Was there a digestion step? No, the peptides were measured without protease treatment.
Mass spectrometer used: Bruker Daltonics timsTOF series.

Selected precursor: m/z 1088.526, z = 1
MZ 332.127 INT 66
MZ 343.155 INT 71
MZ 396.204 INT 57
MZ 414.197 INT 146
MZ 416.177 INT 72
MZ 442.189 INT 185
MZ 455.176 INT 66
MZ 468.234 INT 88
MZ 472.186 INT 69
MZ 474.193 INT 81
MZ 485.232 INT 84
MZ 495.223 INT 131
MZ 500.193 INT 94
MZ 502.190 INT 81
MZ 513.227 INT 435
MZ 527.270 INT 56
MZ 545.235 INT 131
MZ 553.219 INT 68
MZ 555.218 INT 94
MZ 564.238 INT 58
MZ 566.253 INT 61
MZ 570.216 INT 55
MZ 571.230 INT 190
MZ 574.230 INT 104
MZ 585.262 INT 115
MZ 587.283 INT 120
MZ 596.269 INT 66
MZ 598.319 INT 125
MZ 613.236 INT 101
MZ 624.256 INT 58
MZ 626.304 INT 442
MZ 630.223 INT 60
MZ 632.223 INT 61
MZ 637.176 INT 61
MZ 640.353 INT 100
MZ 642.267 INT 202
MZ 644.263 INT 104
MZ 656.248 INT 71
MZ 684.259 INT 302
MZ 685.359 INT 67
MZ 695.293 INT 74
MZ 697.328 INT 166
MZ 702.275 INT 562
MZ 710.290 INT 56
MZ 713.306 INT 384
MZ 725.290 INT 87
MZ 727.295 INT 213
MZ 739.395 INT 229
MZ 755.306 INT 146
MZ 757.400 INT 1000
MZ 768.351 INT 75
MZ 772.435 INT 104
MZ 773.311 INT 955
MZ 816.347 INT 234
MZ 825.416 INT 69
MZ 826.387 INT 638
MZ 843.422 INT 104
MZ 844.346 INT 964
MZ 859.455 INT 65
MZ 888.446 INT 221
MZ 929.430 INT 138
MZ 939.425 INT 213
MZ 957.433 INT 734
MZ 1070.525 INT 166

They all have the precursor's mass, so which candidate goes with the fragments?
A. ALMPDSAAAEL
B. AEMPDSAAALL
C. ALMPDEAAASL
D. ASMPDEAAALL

The answer is B. For the b and y ions, the match counts are 1 for A, 7 for B, 1 for C and 5 for D.

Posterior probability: 99%
Peak assignments: 332.13 -> b3, 442.19 -> internal-PDSAA, 513.23 -> internal-PDSAAA, 684.26 -> b7-H2O, 702.28 -> b7, 739.40 -> y8-H2O, 755.31 -> b8-H2O, 757.40 -> y8, 773.31 -> b8, 816.35 -> a9, 844.35 -> b9, 888.45 -> y9, 929.43 -> a10, 939.43 -> b10-H2O, 957.43 -> b10, 1070.53 -> prec-H2O